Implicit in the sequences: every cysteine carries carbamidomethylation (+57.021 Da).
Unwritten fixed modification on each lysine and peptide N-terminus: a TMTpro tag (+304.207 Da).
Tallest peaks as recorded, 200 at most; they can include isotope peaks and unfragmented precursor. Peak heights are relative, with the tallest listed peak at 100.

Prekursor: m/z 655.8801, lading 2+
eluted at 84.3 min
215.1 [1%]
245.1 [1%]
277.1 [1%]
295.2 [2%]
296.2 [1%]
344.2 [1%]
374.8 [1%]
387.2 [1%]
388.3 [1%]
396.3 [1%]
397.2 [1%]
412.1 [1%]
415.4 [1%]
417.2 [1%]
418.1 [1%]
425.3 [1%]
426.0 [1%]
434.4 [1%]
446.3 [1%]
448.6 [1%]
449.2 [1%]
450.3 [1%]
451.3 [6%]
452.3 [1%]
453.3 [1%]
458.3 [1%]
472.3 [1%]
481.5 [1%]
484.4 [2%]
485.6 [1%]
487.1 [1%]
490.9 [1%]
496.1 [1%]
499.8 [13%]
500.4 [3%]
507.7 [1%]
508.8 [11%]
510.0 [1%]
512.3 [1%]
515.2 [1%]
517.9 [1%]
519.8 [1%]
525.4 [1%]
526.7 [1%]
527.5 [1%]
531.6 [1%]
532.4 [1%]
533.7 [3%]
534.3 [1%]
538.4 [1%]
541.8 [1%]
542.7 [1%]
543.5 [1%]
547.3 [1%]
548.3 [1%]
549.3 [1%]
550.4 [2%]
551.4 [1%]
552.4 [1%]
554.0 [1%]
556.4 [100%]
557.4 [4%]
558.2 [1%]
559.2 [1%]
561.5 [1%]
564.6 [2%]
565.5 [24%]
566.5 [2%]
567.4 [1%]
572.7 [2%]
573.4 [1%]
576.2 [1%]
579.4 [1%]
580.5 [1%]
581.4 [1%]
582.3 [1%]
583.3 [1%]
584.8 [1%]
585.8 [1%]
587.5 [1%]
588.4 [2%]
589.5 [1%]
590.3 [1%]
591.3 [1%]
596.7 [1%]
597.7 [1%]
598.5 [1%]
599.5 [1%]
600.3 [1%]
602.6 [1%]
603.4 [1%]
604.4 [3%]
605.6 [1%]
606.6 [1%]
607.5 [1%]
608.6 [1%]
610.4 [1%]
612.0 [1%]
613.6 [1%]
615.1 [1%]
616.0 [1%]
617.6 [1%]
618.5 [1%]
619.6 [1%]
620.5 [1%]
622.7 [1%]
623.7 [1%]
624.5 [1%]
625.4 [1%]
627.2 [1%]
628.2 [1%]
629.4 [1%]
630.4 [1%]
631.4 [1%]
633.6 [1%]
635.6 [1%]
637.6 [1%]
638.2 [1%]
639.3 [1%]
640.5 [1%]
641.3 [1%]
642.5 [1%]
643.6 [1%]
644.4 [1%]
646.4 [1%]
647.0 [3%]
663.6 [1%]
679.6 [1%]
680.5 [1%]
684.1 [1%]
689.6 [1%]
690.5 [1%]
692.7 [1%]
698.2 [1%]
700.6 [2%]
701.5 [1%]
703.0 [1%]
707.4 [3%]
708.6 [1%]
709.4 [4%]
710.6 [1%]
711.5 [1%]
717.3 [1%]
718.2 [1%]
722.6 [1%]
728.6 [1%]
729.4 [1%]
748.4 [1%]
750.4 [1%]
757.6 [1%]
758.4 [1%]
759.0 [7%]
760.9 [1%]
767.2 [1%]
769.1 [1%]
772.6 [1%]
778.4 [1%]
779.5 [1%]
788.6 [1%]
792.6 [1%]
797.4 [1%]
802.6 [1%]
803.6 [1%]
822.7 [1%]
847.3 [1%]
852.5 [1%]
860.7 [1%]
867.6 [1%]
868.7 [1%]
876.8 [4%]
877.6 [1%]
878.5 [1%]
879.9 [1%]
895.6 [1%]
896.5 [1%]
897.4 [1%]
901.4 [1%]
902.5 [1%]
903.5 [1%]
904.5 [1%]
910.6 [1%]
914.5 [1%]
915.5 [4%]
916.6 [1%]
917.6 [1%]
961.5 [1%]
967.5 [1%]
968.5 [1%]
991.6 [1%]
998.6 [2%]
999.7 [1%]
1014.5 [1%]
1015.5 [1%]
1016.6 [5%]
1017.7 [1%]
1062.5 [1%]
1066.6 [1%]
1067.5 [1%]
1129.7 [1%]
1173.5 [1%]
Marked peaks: b7 = 1016.6; b6 = 915.5; b3 = 604.4; parent-H2O++ = 647.0; y6 = 707.4; b7-H2O = 998.6; b7 isotope = 1017.7; b6 isotope = 916.6; b7-H2O isotope = 999.7
Leading candidate: DIAPTLTLY (prob. 85%)
Mods: only the fixed ones; Theoretical neutral mass: 1309.7454 Da; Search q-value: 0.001; Observed mass: 1309.746 Da; Termini: one end was not made by the enzyme

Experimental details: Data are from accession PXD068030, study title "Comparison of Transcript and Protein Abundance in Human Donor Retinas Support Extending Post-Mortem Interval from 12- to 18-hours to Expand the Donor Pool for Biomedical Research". Biological source: Homo sapiens. Experimental condition: material: retina (macular punch inferior to fovea); mixed in multiplex: post-mortem interval 12 h and 18 h, 7 donors; fraction: high pH fraction 23% acetonitrile. Protease: trypsin. The instrument was Orbitrap Eclipse, and the fragmentation method was CID. Low-resolution MS/MS; allow 0.5 m/z on fragment masses.